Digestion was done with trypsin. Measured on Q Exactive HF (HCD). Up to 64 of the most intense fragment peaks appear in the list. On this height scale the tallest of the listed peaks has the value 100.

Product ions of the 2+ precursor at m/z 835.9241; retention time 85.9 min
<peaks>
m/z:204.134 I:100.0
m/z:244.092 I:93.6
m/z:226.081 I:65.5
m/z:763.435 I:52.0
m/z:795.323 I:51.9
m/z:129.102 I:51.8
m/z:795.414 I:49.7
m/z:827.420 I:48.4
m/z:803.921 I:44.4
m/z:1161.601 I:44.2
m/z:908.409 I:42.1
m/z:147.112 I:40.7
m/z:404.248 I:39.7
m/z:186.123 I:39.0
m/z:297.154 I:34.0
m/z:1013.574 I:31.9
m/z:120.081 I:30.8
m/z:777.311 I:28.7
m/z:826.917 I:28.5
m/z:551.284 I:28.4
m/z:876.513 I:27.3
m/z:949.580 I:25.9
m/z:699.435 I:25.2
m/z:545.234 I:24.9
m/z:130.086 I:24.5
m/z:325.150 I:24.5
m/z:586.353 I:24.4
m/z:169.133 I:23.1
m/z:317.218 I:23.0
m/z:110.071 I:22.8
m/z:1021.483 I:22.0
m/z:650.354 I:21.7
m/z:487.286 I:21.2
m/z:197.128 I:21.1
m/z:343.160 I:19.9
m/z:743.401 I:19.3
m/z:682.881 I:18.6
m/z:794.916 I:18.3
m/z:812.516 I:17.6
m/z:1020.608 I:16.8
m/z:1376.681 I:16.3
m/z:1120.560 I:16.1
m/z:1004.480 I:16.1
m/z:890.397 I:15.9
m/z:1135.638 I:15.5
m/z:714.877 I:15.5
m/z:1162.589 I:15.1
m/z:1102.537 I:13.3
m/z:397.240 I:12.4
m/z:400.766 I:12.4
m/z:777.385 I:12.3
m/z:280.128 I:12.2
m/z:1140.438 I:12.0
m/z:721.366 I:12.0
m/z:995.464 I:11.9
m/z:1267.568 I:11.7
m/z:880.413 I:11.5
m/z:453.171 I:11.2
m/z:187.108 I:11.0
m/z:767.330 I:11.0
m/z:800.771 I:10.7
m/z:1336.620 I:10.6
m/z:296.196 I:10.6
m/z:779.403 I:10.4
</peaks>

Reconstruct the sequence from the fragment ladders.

The precursor ion at m/z 835.9241 carries charge 2+, so its neutral mass is 1669.834 Da.

With water plus a proton (19.018) as the starting point, the y ladder from the C-terminus reads:
y1 147.112: +128.094 = K
y2 204.134: +57.022 = G
y3 317.218: +113.084 = L/I
y4 404.248: +87.030 = S
y5 551.284: +147.036 = M(+15.99)
y6 650.354: +99.070 = V
y7 763.435: +113.081 = L/I
y8 876.513: +113.078 = L/I
y9 1013.574: +137.061 = H
Taking the last y ion from MH+ leaves 657.27 = residues not identified by this step

Stepping through the b ions from the N-terminus, beginning from a proton (1.007):
b2 244.092: +243.085 = a gap consistent with D + Q, or E + N, or G + W
b3 343.160: +99.068 = V
b ion 795.323: +452.163 = residues not identified by this step
b ion 908.409: +113.086 = L/I
b ion 1021.483: +113.074 = L/I
b ion 1120.560: +99.077 = V

The complement of y 1013.574 lies 315.11 from b 343.160: a gap consistent with E + W

Putting the steps together: <gap 243.085>V<gap 315.11>HLLVM(ox)SLGK. This is not a full sequence. Mass does not tell L from I, so L stands for either.

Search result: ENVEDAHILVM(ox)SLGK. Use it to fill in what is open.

Gap 243.085 -> EN (243.086)
Gap 315.11 -> EDA (315.107)
Calculated mass 1669.835 Da; observed 1669.834 Da.

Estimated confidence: confident
Annotated peaks: 147.112 [y1 +K]; 204.134 [y2 +G]; 317.218 [y3 +L]; 404.248 [y4 +S]; 551.284 [y5 +M(ox)]; 650.354 [y6 +V]; 763.435 [y7 +L]; 876.513 [y8 +I]; 1013.574 [y9 +H]; 244.092 [b2 +EN]; 343.160 [b3 +V]; 795.323 [b7]; 908.409 [b8 +I]; 1021.483 [b9 +L]; 1120.560 [b10 +V]; 129.102 [y1-H2O]; 130.086 [y1-NH3]; 186.123 [y2-H2O]; 187.108 [y2-NH3]; 487.286 [y5-CH4SO]; 586.353 [y6-CH4SO]; 699.435 [y7-CH4SO]; 812.516 [y8-CH4SO]; 949.580 [y9-CH4SO]; 1135.638 [y11-CH4SO]; 226.081 [b2-H2O]; 325.150 [b3-H2O]; 777.311 [b7-H2O]; 890.397 [b8-H2O]; 1102.537 [b10-H2O]; 1336.620 [b12-H2O]; 767.330 [a7]; 880.413 [a8]; 803.921 [parent-CH4SO²⁺]; 826.917 [parent-H2O²⁺]; 453.171 [int EDAH]; 110.071 [imm(H)]; 827.420 [parent-H2O²⁺ 13C]